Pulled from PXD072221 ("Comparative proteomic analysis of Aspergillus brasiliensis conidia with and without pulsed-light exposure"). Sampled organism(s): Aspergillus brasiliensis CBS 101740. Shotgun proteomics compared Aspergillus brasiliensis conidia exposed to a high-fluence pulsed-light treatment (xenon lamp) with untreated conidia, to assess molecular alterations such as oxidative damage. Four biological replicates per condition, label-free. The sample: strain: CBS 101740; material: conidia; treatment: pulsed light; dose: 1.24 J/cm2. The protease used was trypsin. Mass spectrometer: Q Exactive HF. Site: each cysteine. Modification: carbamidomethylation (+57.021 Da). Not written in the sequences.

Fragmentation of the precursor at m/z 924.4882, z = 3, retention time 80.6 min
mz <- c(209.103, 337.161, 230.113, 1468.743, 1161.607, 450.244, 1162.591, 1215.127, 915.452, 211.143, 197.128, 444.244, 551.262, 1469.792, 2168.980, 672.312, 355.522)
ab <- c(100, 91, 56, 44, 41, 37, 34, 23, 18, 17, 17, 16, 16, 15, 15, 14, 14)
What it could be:
1. AHQIPITDVLTNPSHLQLLESWMK: tentative
Interpreted peaks:
209.103: b2
337.161: b3
1468.743: y12
1161.607: y20++
450.244: b4
211.143: int. IP
551.262: y4